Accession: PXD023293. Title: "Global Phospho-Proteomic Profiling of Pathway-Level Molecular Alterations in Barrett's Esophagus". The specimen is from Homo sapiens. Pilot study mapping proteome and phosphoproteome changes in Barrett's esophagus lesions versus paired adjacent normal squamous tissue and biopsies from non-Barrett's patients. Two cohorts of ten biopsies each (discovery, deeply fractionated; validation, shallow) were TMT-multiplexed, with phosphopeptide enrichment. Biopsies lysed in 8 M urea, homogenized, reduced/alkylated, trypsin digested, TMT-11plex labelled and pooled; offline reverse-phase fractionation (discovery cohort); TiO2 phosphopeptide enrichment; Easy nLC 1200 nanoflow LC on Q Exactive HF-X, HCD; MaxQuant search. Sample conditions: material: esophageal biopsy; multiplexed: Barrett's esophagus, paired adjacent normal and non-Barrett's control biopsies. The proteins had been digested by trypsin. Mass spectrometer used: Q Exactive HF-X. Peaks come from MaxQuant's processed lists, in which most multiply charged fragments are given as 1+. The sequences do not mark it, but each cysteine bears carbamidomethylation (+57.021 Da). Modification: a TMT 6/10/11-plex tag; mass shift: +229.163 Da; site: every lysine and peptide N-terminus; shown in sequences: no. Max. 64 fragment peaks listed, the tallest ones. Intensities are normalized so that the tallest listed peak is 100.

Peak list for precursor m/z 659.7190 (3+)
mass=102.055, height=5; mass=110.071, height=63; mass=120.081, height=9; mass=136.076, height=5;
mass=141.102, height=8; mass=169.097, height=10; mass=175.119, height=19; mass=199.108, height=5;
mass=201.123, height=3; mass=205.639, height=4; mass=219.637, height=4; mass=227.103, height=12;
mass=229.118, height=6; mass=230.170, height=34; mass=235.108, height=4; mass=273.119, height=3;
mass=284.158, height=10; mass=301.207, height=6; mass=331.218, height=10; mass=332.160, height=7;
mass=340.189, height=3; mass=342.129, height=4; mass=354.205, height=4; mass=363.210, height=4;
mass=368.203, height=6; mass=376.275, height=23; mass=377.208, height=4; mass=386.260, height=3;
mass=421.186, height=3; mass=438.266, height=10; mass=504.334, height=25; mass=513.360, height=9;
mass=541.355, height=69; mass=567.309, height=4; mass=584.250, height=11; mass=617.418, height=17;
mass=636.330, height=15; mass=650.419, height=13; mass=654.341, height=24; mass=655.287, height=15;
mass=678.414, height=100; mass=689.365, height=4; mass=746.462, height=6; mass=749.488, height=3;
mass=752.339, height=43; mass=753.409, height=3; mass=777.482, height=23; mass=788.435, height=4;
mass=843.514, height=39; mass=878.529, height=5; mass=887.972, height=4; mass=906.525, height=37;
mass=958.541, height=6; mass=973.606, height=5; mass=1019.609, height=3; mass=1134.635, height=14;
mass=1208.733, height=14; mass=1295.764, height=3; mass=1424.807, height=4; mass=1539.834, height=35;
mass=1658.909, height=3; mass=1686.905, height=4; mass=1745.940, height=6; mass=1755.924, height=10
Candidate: TPLHVEIDPEIQK [99%]
Modifications: only the fixed ones | Molecular formula: C84[13C]8H151N19[15N]2O26 | Theoretical neutral mass: 1976.1348 Da | Explained intensity: 62% | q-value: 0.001 | Source protein: Keratin, type II cytoskeletal 4 (KRT4, P19013)
Peak annotations: imm E at 102.055, imm H at 110.071, int(PE-CO) at 199.108, int(VE-CO) at 201.123, int(PE) at 227.103, int(VE) at 229.118, whole tag at 230.170, b1 at 331.218, int(PEI) at 340.189, int(DPE) at 342.129, y1 at 376.275, y2 at 504.334, a3 at 513.360, b3 at 541.355, y3 at 617.418, a4 at 650.419, b4 at 678.414, y4 at 746.462, a5 at 749.488, b5 at 777.482, y5 at 843.514, a6 at 878.529, b6 at 906.525, y6 at 958.541, b7 at 1019.609, b8 at 1134.635